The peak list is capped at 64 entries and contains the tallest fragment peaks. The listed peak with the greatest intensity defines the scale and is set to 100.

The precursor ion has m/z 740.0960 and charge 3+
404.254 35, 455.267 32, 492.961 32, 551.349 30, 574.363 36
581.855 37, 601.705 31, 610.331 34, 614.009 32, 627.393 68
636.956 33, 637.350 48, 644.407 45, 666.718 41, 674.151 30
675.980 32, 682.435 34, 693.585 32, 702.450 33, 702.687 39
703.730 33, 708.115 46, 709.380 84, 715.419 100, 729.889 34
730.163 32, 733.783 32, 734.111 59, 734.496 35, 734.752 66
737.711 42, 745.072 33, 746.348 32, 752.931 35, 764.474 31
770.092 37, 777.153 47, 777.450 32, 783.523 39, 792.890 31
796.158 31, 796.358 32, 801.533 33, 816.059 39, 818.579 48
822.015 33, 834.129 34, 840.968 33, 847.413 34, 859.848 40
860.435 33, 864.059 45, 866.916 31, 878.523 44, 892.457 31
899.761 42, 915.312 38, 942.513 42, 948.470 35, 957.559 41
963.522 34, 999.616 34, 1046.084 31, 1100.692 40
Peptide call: KMFGIDKDAIVQAVKGLVTKG [fairly high]
Monoisotopic mass: 2217.2555 Da
Precursor error: +4.8 ppm
Cleavages seen: 5 of 20
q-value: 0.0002
From protein: Transketolase (Tkt, P40142)
Location: 603-623
Taxon: Mus musculus
Stretches of unproven order: K1-A13, G16-L17, T19-G21
Fragment ions:
404.254,y4
574.363,y6
702.450,y7
709.380,b13(2+)
734.111,precursor-H2O(3+)
783.523,y8-H2O
801.533,y8
957.559,b18(2+)

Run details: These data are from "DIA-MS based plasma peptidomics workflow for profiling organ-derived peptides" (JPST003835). The analysed material came from Mus musculus. Experimental condition: material: liver; extract: endogenous peptide extract. Protease digestion: not performed. Instrument | timsTOF HT.